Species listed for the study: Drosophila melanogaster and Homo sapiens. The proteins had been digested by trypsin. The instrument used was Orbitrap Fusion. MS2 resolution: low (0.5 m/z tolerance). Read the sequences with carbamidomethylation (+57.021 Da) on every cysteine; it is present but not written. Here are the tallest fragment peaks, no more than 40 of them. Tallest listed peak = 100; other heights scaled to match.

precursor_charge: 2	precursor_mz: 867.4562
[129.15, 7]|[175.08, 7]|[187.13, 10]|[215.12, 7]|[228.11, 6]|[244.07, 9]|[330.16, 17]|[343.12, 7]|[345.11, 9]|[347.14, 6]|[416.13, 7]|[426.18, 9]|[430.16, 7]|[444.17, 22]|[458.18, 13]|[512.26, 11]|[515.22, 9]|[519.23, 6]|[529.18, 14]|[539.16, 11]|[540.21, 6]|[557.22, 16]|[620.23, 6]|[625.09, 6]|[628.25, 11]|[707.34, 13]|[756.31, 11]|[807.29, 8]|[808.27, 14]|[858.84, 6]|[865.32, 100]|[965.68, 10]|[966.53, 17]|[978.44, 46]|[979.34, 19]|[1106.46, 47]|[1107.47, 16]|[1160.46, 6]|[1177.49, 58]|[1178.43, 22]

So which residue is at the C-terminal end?
Arginine, symbol R.

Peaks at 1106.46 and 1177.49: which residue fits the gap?
The difference is 71.03, which corresponds to alanine (A), residue mass 71.04.

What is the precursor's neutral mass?
It is 1732.898 Da, since (m/z − 1.00728) × 2 gives that value.

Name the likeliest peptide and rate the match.
ITDAGVAQIGTSTTATAR - 0.99

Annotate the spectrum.
865.32 -> y9 | 1177.49 -> y12 | 1106.46 -> y11 | 978.44 -> y10 | 1178.43 -> y12 iso1 | 979.34 -> y10 iso1 | 330.16 -> b3 | 557.22 -> b6 | 1107.47 -> y11 iso1 | 529.18 -> a6 | 808.27 -> y8 | 458.18 -> b5 | 707.34 -> y7 | 628.25 -> b7 | 756.31 -> b8 | 539.16 -> b6-H2O | 187.13 -> a2 | 430.16 -> a5 | 215.12 -> b2 | 175.08 -> y1 | 228.11 -> y2-H2O | 620.23 -> y6 | 347.14 -> y3 | 1160.46 -> y12-NH3 | 519.23 -> y5

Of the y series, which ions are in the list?
y1, y3, y5, y6, y7, y8, y9, y10, y11 and y12.

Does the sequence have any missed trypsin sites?
None were missed.